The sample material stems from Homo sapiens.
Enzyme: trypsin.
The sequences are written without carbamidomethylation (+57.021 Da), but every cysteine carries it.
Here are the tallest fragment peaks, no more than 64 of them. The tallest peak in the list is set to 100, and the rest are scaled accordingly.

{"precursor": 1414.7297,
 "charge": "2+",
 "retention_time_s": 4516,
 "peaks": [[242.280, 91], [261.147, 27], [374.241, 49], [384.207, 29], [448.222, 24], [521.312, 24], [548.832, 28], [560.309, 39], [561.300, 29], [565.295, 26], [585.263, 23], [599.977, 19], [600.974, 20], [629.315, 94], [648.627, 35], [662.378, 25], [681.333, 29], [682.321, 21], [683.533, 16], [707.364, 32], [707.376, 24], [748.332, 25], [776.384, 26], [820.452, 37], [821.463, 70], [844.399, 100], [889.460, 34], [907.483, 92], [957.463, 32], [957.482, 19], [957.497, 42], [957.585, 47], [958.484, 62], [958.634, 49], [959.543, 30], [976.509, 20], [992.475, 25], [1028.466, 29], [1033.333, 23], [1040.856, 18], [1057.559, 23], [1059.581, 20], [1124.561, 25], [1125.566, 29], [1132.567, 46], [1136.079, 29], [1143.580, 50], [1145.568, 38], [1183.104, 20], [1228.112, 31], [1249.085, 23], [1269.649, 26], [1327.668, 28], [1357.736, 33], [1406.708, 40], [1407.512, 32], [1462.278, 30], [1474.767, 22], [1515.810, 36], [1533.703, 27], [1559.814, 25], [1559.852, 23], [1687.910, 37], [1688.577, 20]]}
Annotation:
y3	374.241
y4	521.312
y5	681.333
y6	844.399
y7	957.482
y9	1143.580
y13	1559.814
y14	1687.910
b5	560.309
b6	707.376
b7	820.452
b8	907.483
b11	1269.649
y9-H2O	1125.566
y20-NH3^2	1183.104
b9-H2O	976.509
Matches:
1. LGFEIFLSSFQGFLVSVLYCFINK (99%)
Mods: only the fixed ones
Formula: C138H202N28O34S
Theoretical neutral mass: 2827.4659 Da
Mass error: -7.4 ppm
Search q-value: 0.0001
From protein: Gastric inhibitory polypeptide receptor (GIPR, P48546)
Location: 374-397
Neutral mass: 2827.445 Da